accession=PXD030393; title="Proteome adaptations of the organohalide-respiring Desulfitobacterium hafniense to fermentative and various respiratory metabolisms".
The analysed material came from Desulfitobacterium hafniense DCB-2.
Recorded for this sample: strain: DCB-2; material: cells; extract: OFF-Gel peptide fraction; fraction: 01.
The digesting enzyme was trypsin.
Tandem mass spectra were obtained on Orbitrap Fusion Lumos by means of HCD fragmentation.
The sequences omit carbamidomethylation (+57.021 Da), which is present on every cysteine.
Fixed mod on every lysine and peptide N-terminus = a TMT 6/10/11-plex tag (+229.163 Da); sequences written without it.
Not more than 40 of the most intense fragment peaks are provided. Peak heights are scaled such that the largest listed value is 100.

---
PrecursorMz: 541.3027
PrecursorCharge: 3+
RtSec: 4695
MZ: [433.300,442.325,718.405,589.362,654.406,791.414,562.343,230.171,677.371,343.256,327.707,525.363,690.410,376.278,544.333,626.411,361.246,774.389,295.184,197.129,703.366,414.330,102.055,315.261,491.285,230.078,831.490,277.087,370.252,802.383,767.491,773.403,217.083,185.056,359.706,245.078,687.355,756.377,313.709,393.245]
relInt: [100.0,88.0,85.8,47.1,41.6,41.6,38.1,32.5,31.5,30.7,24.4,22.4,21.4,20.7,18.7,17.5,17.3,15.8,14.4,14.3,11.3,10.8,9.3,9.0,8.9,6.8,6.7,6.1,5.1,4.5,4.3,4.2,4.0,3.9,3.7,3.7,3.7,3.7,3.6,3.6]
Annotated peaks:
ion	m/z
y1	376.28
y2	433.30
y3	562.34
y4	677.37
y5	791.41
b1	343.26
b2	442.33
b3	589.36
b4	718.41
b5	831.49
y3-H2O	544.33
y5-H2O	773.40
y5-NH3	774.39
b3-CH4SO	525.36
b4-CH4SO	654.41
b5-CH4SO	767.49
a1	315.26
a2	414.33
a4	690.41
int DE-CO	217.08
int ND	230.08
int DE	245.08
int M(ox)E	277.09
imm. E	102.06
cleaved tag	230.17
Sequences that fit:
1. LVM(ox)EINDEGK, probability 0.99
Formula: C64[13C]8H122N14[15N]2O23S
Error: +4.0 ppm
Matched intensity: 83%
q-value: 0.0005
Protein: FMN-binding domain protein (Dhaf_3775, B8FRN1)
Residues: 59-68
Species: Desulfitobacterium hafniense